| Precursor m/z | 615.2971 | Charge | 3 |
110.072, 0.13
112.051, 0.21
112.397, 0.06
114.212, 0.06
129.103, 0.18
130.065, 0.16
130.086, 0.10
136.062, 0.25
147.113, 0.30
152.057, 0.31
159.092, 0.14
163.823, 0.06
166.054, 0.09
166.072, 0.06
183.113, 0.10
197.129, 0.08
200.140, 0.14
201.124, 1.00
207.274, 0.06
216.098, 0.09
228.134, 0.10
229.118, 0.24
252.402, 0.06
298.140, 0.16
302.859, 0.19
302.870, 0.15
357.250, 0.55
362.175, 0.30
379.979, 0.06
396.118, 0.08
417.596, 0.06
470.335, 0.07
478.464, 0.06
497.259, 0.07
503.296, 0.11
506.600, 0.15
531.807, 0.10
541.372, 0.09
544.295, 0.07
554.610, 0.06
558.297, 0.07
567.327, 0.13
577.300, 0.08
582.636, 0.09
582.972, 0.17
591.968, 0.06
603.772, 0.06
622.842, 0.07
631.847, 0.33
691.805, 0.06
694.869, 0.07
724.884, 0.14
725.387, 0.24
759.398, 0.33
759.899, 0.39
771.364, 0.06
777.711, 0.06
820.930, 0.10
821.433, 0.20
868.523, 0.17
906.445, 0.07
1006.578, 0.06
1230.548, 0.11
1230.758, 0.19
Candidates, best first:
* DLS[Phospho]WEAGHGGNVALPLK	0.99
Formula: C79H123N22O27P
Calculated mass: 1842.8666 Da
Bonds covered: 11 of 16
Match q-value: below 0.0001
Protein's organism: Homo sapiens
Identified fragments:
* 110.07 = immonium H
* 129.10 = y1-H2O
* 130.09 = y1-NH3
* 147.11 = y1
* 159.09 = immonium W
* 201.12 = a2
* 229.12 = b2
* 298.14 = b3-H3PO4
* 357.25 = y3
* 396.12 = b3
* 470.34 = y4
* 503.30 = y10++
* 531.81 = y11++
* 541.37 = y5
* 567.33 = y12++
* 582.64 = prec-H3PO4+++
* 582.97 = prec-H3PO4+++ isotope
* 622.84 = y13-H2O++
* 631.85 = y13++
* 724.88 = y14++
* 725.39 = y14++ isotope
* 759.40 = y15-H3PO4++
* 759.90 = y15-H3PO4++ isotope
* 868.52 = y9

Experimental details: In terms of species, the sample is from Homo sapiens. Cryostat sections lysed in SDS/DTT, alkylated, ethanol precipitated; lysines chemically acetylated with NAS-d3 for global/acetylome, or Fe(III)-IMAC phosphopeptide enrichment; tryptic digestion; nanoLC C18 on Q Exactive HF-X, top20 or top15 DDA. Recorded for this sample: material: brain tissue, entorhinal cortex; clinical group: Alzheimer's disease (Braak stage III-IV); extract: Fe(III)-IMAC phosphopeptide enrichment. Enzyme: trypsin. Fragment ions were generated by HCD.